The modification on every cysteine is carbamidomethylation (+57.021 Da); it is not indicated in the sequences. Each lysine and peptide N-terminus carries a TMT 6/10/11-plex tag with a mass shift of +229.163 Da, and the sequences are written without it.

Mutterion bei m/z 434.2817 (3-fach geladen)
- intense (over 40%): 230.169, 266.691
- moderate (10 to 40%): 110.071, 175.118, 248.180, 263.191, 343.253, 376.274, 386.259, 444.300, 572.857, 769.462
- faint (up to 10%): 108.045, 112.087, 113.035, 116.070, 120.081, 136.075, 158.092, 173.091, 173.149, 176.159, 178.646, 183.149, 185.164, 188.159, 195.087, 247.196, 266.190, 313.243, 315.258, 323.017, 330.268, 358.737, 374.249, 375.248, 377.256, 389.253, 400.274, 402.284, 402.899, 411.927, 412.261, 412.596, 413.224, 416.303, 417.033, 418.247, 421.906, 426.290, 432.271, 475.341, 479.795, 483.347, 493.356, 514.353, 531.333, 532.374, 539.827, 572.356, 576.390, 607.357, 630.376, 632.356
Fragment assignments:
- y1, 175.118
- y2, 532.374
- y2++, 266.691
- y6++, 479.795
- b1, 343.253
- b2, 444.300
- b5, 769.462
- y1-NH3, 158.092
- y3-NH3, 630.376
- b2-H2O, 426.290
- a1, 315.258
- a2, 416.303
- imm R-NH3, 112.087
- whole tag, 230.169
Candidates:
1. LTPIDKR, highly likely, 95%
Modified residues: only the fixed ones
Calculated monoisotopic mass: 1299.8280 Da
Explained intensity: 51%
Cleavages seen: 4 of 6
From protein: Transcription intermediary factor 1-alpha (Trim24, Q64127)

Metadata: Sample source (organism): Mus musculus. Recorded for this sample: material: CD4+ T cell blasts; extract: streptavidin affinity purification; mixed: p110δ-AviTag vs control pull-down, unstimulated vs TCR-stimulated. enzyme=trypsin. MS2 spectra: HCD, acquired on Q Exactive Plus.